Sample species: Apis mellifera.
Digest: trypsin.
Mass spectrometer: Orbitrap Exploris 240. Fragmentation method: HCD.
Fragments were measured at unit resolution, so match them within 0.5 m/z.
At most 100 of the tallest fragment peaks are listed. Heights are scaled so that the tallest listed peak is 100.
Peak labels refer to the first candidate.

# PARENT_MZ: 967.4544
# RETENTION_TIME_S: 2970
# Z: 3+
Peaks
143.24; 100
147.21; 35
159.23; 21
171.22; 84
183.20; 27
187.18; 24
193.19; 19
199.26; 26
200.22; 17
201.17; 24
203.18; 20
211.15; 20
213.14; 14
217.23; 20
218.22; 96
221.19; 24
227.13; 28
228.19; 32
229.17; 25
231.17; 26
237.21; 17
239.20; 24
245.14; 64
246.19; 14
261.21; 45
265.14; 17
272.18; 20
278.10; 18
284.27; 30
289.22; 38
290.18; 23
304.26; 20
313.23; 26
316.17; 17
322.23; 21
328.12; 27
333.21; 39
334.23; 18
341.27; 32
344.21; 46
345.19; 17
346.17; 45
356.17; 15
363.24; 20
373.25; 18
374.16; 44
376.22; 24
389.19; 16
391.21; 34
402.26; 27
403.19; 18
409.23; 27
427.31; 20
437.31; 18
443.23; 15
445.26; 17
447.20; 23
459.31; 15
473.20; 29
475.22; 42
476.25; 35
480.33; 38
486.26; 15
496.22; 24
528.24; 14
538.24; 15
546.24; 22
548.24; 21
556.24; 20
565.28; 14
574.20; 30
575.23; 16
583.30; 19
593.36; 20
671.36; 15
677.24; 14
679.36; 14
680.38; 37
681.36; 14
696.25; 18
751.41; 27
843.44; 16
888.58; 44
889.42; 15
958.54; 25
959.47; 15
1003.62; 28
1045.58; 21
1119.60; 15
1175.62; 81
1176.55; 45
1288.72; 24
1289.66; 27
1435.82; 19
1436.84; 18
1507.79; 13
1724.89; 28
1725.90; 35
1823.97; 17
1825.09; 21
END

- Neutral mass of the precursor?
  2899.341 Da; that is (m/z − 1.00728) times 3.

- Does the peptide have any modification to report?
  No reportable modification.

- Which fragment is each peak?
  147.21 y1 +K; 218.22 y2 +A; 333.21 y3 +D; 480.33 y4 +F; 593.36 y5 +I; 680.38 y6 +S; 751.41 y7 +A; 888.58 y8 +H; 1003.62 y9 +D; 1175.62 y11 +GD; 1288.72 y12 +I; 1435.82 y13 +F; 1724.89 y16 +SSD; 1823.97 y17 +V; 171.22 b2 +GI; 284.27 b3 +L; 341.27 b4 +G; 1725.90 b16; 201.17 y2-NH3; 486.26 b5-H2O; 143.24 a2; 681.36 y6 iso1; 889.42 y8 iso1; 1436.84 y13 iso1; 1825.09 y17 iso1

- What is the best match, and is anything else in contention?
  GILGYTEDEVVSSDFIGDDHASIFDAK, probability 99%

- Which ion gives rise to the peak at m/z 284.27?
  m/z 284.27 is due to b3, that is, the first 3 residues (GIL), charge 1+.

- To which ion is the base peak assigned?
  What appears at m/z 143.24 is a2, namely the first 2 residues (GI), charge 1+, minus CO.